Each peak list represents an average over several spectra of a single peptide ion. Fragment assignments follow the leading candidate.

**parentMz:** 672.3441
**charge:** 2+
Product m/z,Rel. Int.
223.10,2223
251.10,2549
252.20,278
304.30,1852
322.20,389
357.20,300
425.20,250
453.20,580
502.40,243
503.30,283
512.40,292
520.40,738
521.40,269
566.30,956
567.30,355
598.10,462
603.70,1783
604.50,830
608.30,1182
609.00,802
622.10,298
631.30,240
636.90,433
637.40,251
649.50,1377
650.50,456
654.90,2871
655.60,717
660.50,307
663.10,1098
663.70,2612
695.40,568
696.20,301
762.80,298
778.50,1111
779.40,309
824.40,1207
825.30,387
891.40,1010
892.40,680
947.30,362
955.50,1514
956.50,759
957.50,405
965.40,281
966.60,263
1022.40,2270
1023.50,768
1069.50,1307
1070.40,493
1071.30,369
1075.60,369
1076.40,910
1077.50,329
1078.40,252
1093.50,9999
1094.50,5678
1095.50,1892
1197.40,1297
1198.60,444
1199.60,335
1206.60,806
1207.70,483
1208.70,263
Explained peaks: y4 = 520.40, y5 = 649.50, y6 = 778.50, y7 = 891.40, y8 = 1022.40, y9 = 1093.50, y10 = 1206.60, y10++ = 603.70, b2 = 251.10, b3 = 322.20, b4 = 453.20, b5 = 566.30, b6 = 695.40, b7 = 824.40, b8 = 955.50, b9 = 1069.50, y5-H2O = 631.30, y9-H2O = 1075.60, y9-NH3 = 1076.40, b3-H2O = 304.30, a2 = 223.10, a4 = 425.20, precursor-H2O++ = 663.10, y4 iso1 = 521.40, b5 iso1 = 567.30, y5 iso1 = 650.50, y6 iso1 = 779.40, b7 iso1 = 825.30, y7 iso1 = 892.40, b8 iso1 = 956.50, y8 iso1 = 1023.50, b9 iso1 = 1070.40, y9-NH3 iso1 = 1077.50, y9 iso1 = 1094.50, y10 iso1 = 1207.70
Top candidate: HIAMLEEMNKK
Certainty: confident, 99%
Chemical formula: C57H98N16O17S2; Monoisotopic mass: 1342.6737 Da; Bond coverage: 9 of 10; Protein match: sn-glycerol-3-phosphate-binding periplasmic protein UgpB (ugpB, P0AG80); Protein positions: 233-243; Taxon: Escherichia coli

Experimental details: In terms of species, the sample is from Escherichia coli. MS2 fragmentation method: CID. The fragment scans are low resolution (about ±0.5 m/z).